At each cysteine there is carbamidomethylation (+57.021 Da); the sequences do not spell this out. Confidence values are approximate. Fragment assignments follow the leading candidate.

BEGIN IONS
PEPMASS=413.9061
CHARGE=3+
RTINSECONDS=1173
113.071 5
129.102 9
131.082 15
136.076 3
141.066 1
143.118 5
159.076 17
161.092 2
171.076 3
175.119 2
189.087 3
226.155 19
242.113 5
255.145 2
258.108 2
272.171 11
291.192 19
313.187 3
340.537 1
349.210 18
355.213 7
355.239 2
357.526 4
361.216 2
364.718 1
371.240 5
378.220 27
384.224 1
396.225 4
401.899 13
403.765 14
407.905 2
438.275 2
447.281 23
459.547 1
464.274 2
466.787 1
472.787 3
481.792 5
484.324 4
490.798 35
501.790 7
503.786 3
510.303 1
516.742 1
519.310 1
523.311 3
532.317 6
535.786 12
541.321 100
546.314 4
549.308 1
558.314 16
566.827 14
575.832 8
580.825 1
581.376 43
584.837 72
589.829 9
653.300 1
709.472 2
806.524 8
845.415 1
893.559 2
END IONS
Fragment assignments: 175.119 -> y1 | 272.171 -> y2 | 371.240 -> y3 | 484.324 -> y4 | 581.376 -> y5 | 291.192 -> y5 2+ | 709.472 -> y6 | 355.239 -> y6 2+ | 806.524 -> y7 | 403.765 -> y7 2+ | 893.559 -> y8 | 447.281 -> y8 2+ | 490.798 -> y9 2+ | 541.321 -> y10 2+ | 361.216 -> y10 3+ | 584.837 -> y11 2+ | 159.076 -> b2 | 255.145 -> y2-NH3 | 438.275 -> y8-H2O 2+ | 481.792 -> y9-H2O 2+ | 532.317 -> y10-H2O 2+ | 575.832 -> y11-H2O 2+ | 141.066 -> b2-H2O | 242.113 -> b3-H2O | 131.082 -> a2 | 407.905 -> precursor-H2O 3+ | 161.092 -> int ST-CO | 171.076 -> int ST-H2O | 189.087 -> int ST | 226.155 -> int PK | 313.187 -> int SPK
Interpretation: ASTSSPKPLVPR (confident)
Chemical formula: C54H94N16O17
Mass error: -1.5 ppm
Share of listed intensity explained: 70%
Bond coverage: 11 of 11
Order not shown by the fragments: none

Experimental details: The spectra were recorded with HCD fragmentation. Origin: chemical peptide synthesis.